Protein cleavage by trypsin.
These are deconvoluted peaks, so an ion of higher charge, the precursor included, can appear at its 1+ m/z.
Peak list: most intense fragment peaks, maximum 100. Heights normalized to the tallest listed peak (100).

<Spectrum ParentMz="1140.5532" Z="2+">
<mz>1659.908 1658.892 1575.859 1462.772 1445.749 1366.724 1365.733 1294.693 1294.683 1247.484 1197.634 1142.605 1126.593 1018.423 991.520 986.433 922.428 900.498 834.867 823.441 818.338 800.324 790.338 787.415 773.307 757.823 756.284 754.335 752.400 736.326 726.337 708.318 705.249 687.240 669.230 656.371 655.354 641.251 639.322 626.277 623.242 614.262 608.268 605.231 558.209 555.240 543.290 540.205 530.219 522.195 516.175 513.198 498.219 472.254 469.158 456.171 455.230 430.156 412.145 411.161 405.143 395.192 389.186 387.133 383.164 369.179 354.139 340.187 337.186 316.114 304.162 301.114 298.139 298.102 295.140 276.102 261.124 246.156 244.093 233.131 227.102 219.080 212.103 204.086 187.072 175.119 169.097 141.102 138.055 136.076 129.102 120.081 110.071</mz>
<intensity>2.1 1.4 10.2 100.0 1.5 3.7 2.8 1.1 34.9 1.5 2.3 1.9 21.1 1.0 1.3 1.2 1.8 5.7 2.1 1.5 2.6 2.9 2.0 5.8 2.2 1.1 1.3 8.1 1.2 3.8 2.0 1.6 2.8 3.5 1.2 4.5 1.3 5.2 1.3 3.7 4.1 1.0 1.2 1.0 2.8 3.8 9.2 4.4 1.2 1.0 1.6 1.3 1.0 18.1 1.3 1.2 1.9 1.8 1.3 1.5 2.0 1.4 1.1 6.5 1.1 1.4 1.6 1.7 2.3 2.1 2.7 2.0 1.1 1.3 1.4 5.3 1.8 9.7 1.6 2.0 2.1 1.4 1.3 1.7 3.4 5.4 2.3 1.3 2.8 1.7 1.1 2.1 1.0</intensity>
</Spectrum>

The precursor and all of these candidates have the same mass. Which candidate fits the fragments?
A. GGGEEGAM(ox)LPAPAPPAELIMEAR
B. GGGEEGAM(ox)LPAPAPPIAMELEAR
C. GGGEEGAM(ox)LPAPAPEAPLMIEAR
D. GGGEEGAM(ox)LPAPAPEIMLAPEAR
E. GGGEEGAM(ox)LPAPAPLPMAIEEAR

D

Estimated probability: 0.99
Annotated peaks: 141.102 internal-PA-CO, 169.097 internal-PA, 175.119 y1, 187.072 internal-GE, 219.080 internal-AM(ox), 227.102 internal-PE, 244.093 internal-GGE, 246.156 y2, 276.102 internal-GAM(ox), 298.102 internal-GEE-H2O, 298.139 internal-APE, 301.114 b4, 316.114 internal-GEE, 337.186 internal-PAPA, 340.187 internal-PEI, 369.179 internal-APEA, 389.186 internal-GAM(ox)L, 395.192 internal-PAPE, 405.143 internal-EGAM(ox), 412.145 b5-H2O, 430.156 b5, 455.230 y4-NH3, 472.254 y4, 530.219 a7, 540.205 b7-H2O, 543.290 y5, 558.209 b7, 639.322 y12-NH3(2+), 641.251 b8-CH4SO, 655.354 internal-PEIMLA, 656.371 y6, 687.240 b8-H2O, 705.249 b8, 754.335 b9-CH4SO, 787.415 y7, 790.338 a9, 800.324 b9-H2O, 818.338 b9, 900.498 y8, 922.428 b11-CH4SO, 986.433 b11, 1126.593 y10, 1197.634 y11, 1294.683 y12, 1365.733 y13, 1445.749 y14-NH3, 1462.772 y14, 1575.859 y15, 1658.892 y16-CH4SO, 1659.908 y16-CH4SO iso1